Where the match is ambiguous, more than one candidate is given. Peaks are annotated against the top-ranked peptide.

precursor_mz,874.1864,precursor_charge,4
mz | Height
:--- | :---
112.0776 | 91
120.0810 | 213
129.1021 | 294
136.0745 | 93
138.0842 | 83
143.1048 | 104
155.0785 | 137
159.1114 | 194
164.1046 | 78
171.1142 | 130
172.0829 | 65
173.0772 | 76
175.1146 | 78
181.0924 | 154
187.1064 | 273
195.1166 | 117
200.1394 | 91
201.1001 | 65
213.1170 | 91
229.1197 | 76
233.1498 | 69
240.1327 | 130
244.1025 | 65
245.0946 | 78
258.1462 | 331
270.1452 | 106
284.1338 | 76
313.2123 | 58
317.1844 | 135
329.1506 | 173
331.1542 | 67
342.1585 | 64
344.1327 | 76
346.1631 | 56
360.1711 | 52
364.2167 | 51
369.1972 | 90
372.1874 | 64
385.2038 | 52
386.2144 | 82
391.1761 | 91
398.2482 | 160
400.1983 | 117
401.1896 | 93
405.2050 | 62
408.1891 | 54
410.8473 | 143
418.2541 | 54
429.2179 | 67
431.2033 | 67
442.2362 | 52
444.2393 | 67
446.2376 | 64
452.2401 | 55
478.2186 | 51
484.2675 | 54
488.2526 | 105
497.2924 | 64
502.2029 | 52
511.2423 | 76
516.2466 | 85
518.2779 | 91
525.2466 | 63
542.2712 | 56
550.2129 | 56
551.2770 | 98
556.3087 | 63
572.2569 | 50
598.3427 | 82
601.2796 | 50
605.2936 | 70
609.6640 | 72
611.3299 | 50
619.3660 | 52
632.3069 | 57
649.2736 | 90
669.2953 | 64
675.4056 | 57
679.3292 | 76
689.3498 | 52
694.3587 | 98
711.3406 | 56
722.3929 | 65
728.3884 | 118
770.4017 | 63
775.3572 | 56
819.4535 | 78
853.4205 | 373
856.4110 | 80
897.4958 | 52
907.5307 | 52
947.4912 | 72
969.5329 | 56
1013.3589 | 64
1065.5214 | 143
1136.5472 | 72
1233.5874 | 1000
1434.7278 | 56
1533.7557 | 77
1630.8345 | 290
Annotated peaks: 446.2376: y4 | 722.3929: y6 +YL | 853.4205: y7 +M | 1065.5214: y9 +PD | 1136.5472: y10 +A | 1233.5874: y11 +P | 1533.7557: y14 +TAK | 1630.8345: y15 +P | 187.1064: b2 +SV | 258.1462: b3 +A | 240.1327: b3-18 | 711.3406: b8-17 | 159.1114: a2 | 270.1452: int PTA | 120.0810: imm F | 136.0745: imm Y
First choice: SVAAVGNEFFIGSIAGDEVPTAKPAPDMYLEAAR
Confidence: fairly confident
Other possibilities: none
Modifications: none | Error: -2.0 ppm | Matched intensity: 34% | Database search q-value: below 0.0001 | Protein match: Predicted phosphatase/phosphohexomutase (Cgl1506, Q8NQD2) | Protein positions: 121-154 | Species: Corynebacterium glutamicum

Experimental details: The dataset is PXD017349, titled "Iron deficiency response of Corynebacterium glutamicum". Derived from Corynebacterium glutamicum ATCC 13032. Experimental condition: strain: ATCC 13032; genotype: wild type; material: cells; medium: glucose minimal medium; time: late exponential phase; treatment: regular iron; dose: 36 µM iron. Proteolysis: trypsin. The spectra were recorded on TripleTOF 6600.